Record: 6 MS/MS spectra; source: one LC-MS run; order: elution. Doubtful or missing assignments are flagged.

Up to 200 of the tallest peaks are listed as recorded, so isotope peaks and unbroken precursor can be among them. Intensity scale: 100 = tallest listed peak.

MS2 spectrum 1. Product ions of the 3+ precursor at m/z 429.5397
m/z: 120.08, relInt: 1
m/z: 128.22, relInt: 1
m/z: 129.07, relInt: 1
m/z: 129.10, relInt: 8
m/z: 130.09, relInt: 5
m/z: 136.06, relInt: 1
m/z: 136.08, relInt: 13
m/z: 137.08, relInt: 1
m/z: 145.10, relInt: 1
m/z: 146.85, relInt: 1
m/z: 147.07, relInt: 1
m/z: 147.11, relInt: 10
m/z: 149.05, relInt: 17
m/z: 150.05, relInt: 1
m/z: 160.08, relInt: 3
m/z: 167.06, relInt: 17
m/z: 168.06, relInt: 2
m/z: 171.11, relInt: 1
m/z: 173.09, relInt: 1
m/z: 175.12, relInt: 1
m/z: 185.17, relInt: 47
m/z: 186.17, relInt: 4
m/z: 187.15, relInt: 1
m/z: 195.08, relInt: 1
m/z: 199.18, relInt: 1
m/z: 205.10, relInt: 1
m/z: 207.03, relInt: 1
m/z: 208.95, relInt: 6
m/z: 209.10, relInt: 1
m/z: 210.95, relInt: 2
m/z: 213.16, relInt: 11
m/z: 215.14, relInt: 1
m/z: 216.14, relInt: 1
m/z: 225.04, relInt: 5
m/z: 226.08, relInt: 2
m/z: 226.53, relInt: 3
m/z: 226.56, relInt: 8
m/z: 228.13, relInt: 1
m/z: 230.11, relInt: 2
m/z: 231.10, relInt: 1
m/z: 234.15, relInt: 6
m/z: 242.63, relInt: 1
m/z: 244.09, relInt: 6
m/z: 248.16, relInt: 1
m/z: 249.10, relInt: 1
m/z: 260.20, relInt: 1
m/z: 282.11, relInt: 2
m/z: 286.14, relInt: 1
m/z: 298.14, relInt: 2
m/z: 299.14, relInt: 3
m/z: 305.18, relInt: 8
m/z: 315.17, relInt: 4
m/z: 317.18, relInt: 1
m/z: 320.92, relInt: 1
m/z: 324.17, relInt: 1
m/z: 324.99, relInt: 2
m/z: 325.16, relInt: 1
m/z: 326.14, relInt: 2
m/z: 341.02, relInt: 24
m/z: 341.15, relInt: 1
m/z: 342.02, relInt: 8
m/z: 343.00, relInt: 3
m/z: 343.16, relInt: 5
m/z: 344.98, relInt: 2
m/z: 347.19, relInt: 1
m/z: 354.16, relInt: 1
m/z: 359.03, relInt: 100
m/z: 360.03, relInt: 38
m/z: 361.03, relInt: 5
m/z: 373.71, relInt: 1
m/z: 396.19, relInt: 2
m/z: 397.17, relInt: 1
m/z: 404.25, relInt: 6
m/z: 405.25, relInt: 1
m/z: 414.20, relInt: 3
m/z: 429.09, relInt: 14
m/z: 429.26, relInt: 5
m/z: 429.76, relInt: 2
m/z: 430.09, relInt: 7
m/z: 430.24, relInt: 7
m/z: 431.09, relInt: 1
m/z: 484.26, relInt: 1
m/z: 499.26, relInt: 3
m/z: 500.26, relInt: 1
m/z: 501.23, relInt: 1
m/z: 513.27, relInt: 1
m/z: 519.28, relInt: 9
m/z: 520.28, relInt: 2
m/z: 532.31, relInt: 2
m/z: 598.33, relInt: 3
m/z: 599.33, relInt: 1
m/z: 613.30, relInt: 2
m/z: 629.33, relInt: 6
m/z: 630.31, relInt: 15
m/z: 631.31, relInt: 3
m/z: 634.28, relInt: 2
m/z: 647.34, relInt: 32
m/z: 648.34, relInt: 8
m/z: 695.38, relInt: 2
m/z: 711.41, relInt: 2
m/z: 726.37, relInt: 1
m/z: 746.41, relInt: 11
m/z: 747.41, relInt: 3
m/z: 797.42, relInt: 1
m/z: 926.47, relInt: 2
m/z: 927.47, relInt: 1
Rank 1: MTQEAIEHAEK (90%)
Elemental formula: C53H87N15O20S | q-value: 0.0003
Peak annotations: 147.11 is y1, 347.19 is y3, 484.26 is y4, 242.63 is y4^2+, 613.30 is y5, 726.37 is y6, 797.42 is y7, 926.47 is y8, 129.10 is y1-18, 130.09 is y1-17, 298.14 is y5-18^2+, 205.10 is a2, 927.47 is y8 M+1
Likely co-fragmented peptide: LVQDVASK/2 at m/z 430.25, with 213.16 is b2, 234.15 is y2, 305.18 is y3, 404.25 is y4, 519.28 is y5, 647.34 is y6, 746.41 is y7

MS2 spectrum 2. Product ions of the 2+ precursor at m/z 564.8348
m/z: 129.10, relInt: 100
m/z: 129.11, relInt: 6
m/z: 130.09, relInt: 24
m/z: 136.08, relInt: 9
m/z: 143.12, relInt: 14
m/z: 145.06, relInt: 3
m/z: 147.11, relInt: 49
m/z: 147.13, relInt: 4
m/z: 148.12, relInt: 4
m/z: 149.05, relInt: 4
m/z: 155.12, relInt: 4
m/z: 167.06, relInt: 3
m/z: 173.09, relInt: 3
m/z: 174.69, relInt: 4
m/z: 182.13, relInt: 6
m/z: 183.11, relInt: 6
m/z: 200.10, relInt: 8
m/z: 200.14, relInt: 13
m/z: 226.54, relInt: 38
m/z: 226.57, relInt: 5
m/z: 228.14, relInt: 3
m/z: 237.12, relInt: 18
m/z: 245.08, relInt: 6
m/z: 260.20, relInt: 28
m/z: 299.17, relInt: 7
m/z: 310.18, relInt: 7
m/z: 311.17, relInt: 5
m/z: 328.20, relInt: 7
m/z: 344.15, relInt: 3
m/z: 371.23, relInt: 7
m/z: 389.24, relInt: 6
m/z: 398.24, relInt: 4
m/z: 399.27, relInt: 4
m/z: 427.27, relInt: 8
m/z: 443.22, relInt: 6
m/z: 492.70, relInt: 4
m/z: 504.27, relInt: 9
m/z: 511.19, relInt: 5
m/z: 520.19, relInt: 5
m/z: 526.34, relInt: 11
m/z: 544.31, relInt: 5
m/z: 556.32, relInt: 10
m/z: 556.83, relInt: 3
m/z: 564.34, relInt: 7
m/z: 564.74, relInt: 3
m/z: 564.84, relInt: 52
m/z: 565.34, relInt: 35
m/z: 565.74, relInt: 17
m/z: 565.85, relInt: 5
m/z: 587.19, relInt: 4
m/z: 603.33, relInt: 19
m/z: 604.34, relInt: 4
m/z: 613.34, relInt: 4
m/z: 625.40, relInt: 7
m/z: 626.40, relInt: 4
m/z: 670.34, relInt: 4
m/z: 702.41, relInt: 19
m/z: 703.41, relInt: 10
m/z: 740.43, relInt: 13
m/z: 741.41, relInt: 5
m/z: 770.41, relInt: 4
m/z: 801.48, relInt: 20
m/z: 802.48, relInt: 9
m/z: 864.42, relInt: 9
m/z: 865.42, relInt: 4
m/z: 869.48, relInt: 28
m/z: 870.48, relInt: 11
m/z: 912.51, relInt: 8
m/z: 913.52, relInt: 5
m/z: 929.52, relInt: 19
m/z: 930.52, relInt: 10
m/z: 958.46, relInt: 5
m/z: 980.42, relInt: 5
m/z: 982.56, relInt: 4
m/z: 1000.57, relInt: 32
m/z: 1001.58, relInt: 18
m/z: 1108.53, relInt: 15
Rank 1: KAQVVVDEIK (99%)
Elemental formula: C50H89N13O16 | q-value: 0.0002
Peak annotations: 147.11 is y1, 260.20 is y2, 389.24 is y3, 504.27 is y4, 603.33 is y5, 702.41 is y6, 801.48 is y7, 929.52 is y8, 1000.57 is y9, 200.14 is b2, 328.20 is b3, 427.27 is b4, 526.34 is b5, 625.40 is b6, 740.43 is b7, 869.48 is b8, 982.56 is b9, 129.10 is y1-18, 130.09 is y1-17, 371.23 is y3-18, 912.51 is y8-17, 182.13 is b2-18, 183.11 is b2-17, 310.18 is b3-18, 311.17 is b3-17, 399.27 is a4, 556.32 is p-17^2+, 564.84 is p^2+, 200.10 is int AQ, 228.14 is int QV, 245.08 is int DE, 299.17 is int AQV, 344.15 is int VDE, 398.24 is int AQVV, 443.22 is int VVDE, 148.12 is y1 M+1, 565.34 is p^2+ M+1, 565.85 is p^2+ M+2, 604.34 is y5 M+1, 703.41 is y6 M+1, 802.48 is y7 M+1, 870.48 is b8 M+1, 913.52 is y8-17 M+1, 930.52 is y8 M+1, 1001.58 is y9 M+1

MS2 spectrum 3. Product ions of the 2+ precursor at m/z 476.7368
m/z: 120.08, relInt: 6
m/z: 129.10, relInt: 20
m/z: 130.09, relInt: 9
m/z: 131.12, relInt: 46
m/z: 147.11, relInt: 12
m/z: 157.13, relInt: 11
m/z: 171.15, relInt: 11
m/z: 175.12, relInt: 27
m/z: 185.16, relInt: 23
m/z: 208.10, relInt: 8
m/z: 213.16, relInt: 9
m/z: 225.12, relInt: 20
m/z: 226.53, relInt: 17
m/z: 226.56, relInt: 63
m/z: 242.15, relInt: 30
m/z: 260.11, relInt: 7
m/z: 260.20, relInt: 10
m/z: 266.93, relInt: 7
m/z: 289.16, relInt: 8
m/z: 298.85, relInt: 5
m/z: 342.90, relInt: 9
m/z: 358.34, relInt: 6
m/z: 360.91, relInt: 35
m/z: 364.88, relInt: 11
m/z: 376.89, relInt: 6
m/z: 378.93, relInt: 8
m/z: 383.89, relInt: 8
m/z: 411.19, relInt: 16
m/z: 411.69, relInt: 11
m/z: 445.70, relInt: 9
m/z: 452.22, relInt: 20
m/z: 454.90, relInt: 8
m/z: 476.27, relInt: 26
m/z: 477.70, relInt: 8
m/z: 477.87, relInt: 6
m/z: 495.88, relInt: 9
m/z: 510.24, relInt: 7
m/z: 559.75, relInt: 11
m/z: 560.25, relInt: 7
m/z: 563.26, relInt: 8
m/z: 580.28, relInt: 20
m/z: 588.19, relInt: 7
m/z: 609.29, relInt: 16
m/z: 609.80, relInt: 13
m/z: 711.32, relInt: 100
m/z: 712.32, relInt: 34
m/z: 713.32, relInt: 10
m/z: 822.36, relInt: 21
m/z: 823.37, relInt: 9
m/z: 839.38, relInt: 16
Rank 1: LQMQYNR (99%)
Elemental formula: C40H65N13O12S | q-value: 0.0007
Peak annotations: 175.12 is y1, 289.16 is y2, 452.22 is y3, 580.28 is y4, 711.32 is y5, 839.38 is y6, 242.15 is b2, 563.26 is y4-17, 822.36 is y6-17, 225.12 is b2-17, 712.32 is y5 M+1, 713.32 is y5 M+2

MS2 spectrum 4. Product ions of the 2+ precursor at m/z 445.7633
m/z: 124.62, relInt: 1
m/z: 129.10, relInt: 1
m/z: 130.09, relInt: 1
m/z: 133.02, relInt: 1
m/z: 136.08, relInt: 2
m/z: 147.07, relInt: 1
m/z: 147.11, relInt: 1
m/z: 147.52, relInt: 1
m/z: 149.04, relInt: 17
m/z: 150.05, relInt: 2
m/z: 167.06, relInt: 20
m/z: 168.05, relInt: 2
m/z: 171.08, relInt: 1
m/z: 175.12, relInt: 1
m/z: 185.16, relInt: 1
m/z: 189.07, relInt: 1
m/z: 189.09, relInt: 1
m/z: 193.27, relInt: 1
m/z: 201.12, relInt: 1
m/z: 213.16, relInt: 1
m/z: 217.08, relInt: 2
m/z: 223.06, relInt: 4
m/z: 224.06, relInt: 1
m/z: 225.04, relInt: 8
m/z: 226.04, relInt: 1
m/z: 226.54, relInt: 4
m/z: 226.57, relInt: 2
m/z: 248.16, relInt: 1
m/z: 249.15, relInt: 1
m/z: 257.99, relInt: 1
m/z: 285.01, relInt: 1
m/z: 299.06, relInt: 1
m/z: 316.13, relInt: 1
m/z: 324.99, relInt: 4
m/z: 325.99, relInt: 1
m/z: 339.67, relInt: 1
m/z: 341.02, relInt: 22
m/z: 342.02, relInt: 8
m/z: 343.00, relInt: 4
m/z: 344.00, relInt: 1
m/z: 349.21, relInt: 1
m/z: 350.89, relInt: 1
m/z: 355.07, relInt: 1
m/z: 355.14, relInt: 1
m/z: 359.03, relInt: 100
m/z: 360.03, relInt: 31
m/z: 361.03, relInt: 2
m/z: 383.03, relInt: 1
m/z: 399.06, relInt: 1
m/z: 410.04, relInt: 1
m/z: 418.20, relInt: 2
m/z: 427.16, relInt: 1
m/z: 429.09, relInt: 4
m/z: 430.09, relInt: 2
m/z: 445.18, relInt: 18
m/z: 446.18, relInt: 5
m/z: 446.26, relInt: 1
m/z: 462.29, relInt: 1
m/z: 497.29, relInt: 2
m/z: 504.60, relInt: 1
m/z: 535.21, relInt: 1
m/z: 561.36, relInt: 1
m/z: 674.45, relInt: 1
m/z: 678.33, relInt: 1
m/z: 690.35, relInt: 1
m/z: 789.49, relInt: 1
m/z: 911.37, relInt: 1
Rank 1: TDLVITTK (90%)
Elemental formula: C39H71N9O14 | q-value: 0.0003
Peak annotations: 147.11 is y1, 248.16 is y2, 349.21 is y3, 462.29 is y4, 561.36 is y5, 674.45 is y6, 217.08 is b2, 129.10 is y1-18, 130.09 is y1-17, 189.09 is a2

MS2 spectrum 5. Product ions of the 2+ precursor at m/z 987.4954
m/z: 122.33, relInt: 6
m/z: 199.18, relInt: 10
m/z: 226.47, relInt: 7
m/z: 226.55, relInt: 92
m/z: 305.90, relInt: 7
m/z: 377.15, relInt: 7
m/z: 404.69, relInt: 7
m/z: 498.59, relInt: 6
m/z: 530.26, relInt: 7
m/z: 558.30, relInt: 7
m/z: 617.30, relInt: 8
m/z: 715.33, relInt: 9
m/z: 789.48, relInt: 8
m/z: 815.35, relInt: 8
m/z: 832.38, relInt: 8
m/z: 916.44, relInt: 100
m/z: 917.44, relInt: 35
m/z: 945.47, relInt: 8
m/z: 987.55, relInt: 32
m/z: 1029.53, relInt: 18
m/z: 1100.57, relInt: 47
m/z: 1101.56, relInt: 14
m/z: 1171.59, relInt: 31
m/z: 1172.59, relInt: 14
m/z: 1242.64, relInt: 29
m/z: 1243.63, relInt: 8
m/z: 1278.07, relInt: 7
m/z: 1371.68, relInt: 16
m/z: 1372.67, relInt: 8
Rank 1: ILDNFEAAALPTTSPEER (90%)
Elemental formula: C86H136N22O31 | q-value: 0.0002
Peak annotations: 530.26 is y4, 617.30 is y5, 916.44 is y8, 1029.53 is y9, 1100.57 is y10, 1171.59 is y11, 1242.64 is y12, 1371.68 is y13, 945.47 is b9, 715.33 is b6-17, 199.18 is a2, 377.15 is int DNF, 917.44 is y8 M+1, 1172.59 is y11 M+1, 1243.63 is y12 M+1, 1372.67 is y13 M+1

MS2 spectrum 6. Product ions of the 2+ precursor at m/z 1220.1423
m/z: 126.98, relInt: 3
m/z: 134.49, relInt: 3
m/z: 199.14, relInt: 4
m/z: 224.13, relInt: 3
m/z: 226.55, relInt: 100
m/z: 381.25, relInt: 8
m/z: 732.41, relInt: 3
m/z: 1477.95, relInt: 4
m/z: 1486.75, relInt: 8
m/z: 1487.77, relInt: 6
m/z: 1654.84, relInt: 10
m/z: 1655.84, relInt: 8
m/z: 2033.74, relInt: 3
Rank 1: VVISISGEPAPQEGTIEWTGALGK (60%)
Peak annotations: 732.41 is y7, 1486.75 is y14, 1654.84 is y16, 199.14 is b2, 381.25 is b4-18, 1655.84 is y16 M+1

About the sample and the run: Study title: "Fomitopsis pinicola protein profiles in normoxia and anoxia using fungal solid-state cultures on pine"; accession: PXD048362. Derived from Fomitopsis pinicola. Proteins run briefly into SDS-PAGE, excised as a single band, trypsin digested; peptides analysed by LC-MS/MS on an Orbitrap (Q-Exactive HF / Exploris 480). Proteins were cut into peptides with trypsin. Instrument used: Orbitrap Exploris 480.